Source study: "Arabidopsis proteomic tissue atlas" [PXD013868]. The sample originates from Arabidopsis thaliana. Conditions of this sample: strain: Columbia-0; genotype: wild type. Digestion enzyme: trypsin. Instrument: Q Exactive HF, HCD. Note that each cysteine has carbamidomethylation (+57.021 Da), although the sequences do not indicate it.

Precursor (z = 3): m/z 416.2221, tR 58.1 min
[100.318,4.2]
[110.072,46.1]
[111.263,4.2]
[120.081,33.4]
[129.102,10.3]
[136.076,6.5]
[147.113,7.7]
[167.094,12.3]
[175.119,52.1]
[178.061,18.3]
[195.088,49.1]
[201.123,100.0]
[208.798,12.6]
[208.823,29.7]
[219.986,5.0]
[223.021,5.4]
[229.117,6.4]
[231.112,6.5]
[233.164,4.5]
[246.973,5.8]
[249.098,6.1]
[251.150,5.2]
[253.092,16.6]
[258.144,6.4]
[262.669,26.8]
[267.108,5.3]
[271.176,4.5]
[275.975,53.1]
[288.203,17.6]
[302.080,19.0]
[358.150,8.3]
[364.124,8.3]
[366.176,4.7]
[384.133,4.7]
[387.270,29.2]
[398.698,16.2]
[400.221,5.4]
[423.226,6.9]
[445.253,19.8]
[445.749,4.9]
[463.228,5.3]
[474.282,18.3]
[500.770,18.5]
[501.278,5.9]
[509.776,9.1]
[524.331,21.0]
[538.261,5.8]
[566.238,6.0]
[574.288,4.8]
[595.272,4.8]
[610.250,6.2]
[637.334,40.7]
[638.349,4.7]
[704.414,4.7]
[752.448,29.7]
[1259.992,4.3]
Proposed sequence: DIEHDIHVIR
Probability correct: 99%
Calculated monoisotopic mass: 1245.6466 Da | Mass error: -1.7 ppm | Matched intensity: 48% | Backbone bonds with an ion: 8 of 9 | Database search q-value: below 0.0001
Ions assigned: 175.12 = y1; 288.20 = y2; 387.27 = y3; 524.33 = y4; 262.67 = y4^2; 752.45 = y6; 445.25 = y7^2; 509.78 = y8^2; 229.12 = b2; 610.25 = b5; 271.18 = y2-NH3; 500.77 = y8-H2O^2; 201.12 = a2; 249.10 = EH-H2O internal; 251.15 = IH internal; 253.09 = HD internal; 267.11 = EH internal; 366.18 = HDI internal; 110.07 = imm H